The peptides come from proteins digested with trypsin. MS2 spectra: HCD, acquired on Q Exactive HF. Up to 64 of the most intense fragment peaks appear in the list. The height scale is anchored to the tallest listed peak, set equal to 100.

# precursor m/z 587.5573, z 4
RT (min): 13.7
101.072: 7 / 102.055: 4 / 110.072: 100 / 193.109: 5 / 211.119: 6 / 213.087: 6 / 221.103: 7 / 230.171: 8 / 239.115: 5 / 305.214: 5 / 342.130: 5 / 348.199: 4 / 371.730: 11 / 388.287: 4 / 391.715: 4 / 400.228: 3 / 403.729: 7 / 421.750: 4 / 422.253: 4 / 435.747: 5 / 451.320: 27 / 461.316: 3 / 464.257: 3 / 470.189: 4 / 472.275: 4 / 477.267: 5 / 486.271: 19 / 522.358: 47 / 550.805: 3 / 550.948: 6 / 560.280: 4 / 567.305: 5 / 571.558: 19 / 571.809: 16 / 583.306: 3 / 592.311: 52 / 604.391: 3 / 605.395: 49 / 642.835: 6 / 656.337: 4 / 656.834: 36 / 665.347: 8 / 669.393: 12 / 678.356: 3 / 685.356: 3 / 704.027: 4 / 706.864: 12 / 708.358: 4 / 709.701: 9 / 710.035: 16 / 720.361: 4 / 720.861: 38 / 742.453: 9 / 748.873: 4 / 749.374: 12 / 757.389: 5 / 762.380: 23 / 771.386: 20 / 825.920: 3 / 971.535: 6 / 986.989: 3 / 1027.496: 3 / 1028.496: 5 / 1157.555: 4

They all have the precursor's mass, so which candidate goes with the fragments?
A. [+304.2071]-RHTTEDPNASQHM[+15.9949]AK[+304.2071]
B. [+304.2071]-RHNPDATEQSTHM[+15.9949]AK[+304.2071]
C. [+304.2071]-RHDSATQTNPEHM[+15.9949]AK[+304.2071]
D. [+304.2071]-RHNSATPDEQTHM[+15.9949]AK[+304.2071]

D, [+304.2071]-RHNSATPDEQTHM[+15.9949]AK[+304.2071]. The counts of b and y ions that match are 7 for A, 8 for B, 8 for C and 14 for D.

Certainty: firm
Fragment assignments: y1 at 451.320; y2 at 522.358; y3 at 669.393; y4^2 at 403.729; b1 at 461.316; b4^2 at 400.228; b5^2 at 435.747; b6 at 971.535; b6^2 at 486.271; b8^2 at 592.311; b9^2 at 656.834; b10^2 at 720.861; b11^2 at 771.386; b12^3 at 560.280; y3-CH4SO at 605.395; y4-CH4SO at 742.453; y4-CH4SO^2 at 371.730; b3-NH3^2 at 348.199; b4-NH3^2 at 391.715; b6-H2O^2 at 477.267; b11-H2O^2 at 762.380; p-CH4SO^4 at 571.558; p-NH3^4 at 583.306; int. TH-CO at 211.119; int. PD at 213.087; int. TH-H2O at 221.103; int. TH at 239.115; int. PDE at 342.130; int. PDEQ at 470.189; immonium Q at 101.072; immonium E at 102.055; immonium H at 110.072; cleaved tag at 305.214; p-CH4SO^4 13C at 571.809